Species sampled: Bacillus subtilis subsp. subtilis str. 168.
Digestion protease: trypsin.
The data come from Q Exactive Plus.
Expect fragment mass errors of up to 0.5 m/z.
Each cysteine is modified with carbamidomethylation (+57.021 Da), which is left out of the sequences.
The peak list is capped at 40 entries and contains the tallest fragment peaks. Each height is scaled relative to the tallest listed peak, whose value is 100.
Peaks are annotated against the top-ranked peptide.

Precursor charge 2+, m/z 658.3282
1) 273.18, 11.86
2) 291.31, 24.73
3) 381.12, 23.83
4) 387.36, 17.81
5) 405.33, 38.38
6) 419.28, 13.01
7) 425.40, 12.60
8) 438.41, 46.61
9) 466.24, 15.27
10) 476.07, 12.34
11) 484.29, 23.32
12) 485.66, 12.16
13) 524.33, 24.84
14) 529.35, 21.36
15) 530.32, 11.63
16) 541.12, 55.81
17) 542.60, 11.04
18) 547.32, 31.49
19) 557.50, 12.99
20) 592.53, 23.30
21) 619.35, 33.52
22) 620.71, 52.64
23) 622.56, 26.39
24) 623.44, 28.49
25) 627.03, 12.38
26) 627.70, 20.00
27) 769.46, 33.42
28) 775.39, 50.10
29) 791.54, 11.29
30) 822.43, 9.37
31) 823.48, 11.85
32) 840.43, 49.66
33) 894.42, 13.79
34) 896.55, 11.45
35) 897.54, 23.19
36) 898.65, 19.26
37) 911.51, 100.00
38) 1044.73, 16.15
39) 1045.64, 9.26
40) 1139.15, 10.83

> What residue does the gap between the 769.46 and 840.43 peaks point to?
That is a gap of 70.97, so it matches alanine (A) (residue mass 71.04).

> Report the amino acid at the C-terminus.
Glycine (G)

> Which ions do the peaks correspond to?
y3-H2O: 273.18
y3: 291.31
y4: 405.33
b5-NH3: 524.33
y6-H2O: 529.35
y6: 547.32
b7: 769.46
y8: 775.39
b8-H2O: 822.43
b8-NH3: 823.48
b8: 840.43
b9-NH3: 894.42
b9: 911.51

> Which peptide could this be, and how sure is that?
LANEILDAANNTG (very high, 99%)

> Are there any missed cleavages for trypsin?
No missed cleavages.

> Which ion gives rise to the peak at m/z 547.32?
The signal at m/z 547.32 is annotated y6: the last 6 residues (AANNTG), charge 1+.

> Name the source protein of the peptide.
Small ribosomal subunit protein uS7 (rpsG, P21469), residues 120 to 132.

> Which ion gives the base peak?
m/z 911.51 is b9: the first 9 residues (LANEILDAA), charge 1+.